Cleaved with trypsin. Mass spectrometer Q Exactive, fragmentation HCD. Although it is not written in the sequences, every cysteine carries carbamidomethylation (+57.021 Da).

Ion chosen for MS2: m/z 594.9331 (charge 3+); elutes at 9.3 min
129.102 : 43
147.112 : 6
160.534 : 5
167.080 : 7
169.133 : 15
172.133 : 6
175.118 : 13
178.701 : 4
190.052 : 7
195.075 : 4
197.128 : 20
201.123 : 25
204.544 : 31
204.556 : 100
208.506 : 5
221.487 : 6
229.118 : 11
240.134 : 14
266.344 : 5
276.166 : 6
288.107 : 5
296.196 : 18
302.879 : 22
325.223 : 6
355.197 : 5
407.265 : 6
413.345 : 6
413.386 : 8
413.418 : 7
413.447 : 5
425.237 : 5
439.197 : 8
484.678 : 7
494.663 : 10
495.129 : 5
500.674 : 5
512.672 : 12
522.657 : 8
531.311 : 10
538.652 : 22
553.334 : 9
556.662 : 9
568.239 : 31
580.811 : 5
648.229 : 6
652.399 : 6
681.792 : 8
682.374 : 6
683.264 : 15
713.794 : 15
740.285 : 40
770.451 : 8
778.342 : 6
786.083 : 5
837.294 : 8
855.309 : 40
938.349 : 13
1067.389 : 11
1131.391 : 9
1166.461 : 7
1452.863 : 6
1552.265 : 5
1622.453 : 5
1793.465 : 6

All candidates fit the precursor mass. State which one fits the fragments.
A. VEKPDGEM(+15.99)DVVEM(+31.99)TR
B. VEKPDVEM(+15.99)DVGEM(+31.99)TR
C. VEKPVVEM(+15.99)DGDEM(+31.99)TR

Candidate C, VEKPVVEM(+15.99)DGDEM(+31.99)TR. Match counts for b and y ions: 6 for A, 6 for B and 12 for C.

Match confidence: high, 90%
Fragment ions:
* 740.285 = y6
* 855.309 = y7
* 568.239 = y4
* 201.123 = a2
* 296.196 = int PVV
* 713.794 = y12^2
* 683.264 = y5
* 938.349 = y8-64
* 175.118 = y1
* 1067.389 = y9-64
* 229.118 = b2
* 553.334 = b5
* 1131.391 = y9
* 439.197 = y3
* 837.294 = y7-18
* 681.792 = y12-64^2
* 1166.461 = y10-64
* 276.166 = y2
* 325.223 = int KPV
* 652.399 = b6
* 425.237 = int PVVE
* 355.197 = int EKP